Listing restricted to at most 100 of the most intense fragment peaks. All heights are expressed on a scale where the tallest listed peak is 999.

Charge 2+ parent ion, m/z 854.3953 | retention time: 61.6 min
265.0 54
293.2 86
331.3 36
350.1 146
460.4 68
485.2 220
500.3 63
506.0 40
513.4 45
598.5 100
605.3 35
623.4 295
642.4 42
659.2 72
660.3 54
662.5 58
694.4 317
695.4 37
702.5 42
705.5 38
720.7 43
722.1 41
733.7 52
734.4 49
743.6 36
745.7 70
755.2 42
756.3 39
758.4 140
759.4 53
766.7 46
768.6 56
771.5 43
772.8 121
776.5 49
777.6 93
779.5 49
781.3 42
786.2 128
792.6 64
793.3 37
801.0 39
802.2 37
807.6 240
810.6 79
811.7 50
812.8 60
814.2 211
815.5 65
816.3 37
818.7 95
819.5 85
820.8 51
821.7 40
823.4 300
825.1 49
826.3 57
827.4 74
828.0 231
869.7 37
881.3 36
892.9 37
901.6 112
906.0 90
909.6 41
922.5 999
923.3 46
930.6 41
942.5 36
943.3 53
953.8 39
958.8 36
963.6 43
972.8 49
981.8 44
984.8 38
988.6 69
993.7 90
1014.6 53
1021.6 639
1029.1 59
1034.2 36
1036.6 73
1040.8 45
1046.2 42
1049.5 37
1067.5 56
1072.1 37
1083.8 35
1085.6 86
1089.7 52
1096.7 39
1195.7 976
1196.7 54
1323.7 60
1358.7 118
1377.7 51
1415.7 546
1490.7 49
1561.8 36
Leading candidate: YEGYC[Propionamide]VDLAYEIAK
ID confidence: 0.90
PTMs: propionamide on C5
Chemical formula: C78H114N16O25S
Monoisotopic mass: 1706.7862 Da
Intensity explained: 58%
Measured neutral mass: 1706.776 Da
Order not shown by the fragments: none
Identified fragments: y3 at 331.3, y4 at 460.4, y5 at 623.4, y6 at 694.4, y7 at 807.6, y8 at 922.5, y9 at 1021.6, y10 at 1195.7, y10 2+ at 598.5, y11 at 1358.7, y12 at 1415.7, y13 2+ at 772.8, b2 at 293.2, b3 at 350.1, b4 at 513.4, b6 at 786.2, b8 at 1014.6, b9 at 1085.6, b11 at 1377.7, b12 at 1490.7, b13 at 1561.8, y5-H2O at 605.3, b9-H2O at 1067.5, a4 at 485.2, a5 at 659.2, a6 at 758.4, y6 13C at 695.4, y8 13C at 923.3, y10 13C at 1196.7

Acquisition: The study covers Mus musculus and Rattus norvegicus. Sample conditions: method: Orbitrap Elite, nanoLC-MS/MS, CID top-10, positive; genotype: Noelin-1/2/3 triple knockout; treatment: affinity purification with anti-GluA1-4 antibody mix. The digesting enzyme was trypsin. Fragmentation type: CID. Fragment masses are of low resolution, good to about 0.5 m/z.